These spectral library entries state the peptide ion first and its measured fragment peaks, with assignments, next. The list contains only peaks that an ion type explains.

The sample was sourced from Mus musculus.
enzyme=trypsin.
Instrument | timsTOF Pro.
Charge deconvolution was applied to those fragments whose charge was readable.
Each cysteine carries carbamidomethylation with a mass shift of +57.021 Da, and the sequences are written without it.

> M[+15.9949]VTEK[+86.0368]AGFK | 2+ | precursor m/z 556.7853
247.112,1 = b2
351.203,2 = y3
422.240,1 = y4
636.369,1 = y5
762.364,1 = b6
765.413,6 = y6
866.458,28 = y7
965.531,3 = y8
1112.563,100 = precursor
Certainty: 90%

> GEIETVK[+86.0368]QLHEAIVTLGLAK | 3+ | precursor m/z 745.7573
300.155,5 = b3
401.203,4 = a4
429.197,5 = b4
501.334,2 = y5
512.231,4 = b5-H2O
530.244,7 = b5
602.386,4 = y6
611.307,2 = b6-H2O
629.307,3 = b6
767.905,3 = b13^2
814.534,3 = y8
885.579,2 = y9
1014.619,5 = y10
1084.586,2 = b9
1151.671,8 = y11
1375.798,5 = y13-NH3
1392.821,7 = y13
1421.730,3 = b12
1606.953,62 = y14
1688.015,4 = y15-H2O
1706.020,35 = y15
1789.066,4 = y16-H2O
1807.068,72 = y16
1918.096,10 = y17-H2O
1936.110,100 = y17
2031.195,5 = y18-H2O
2049.194,56 = y18
2235.254,27 = precursor
Certainty: 90%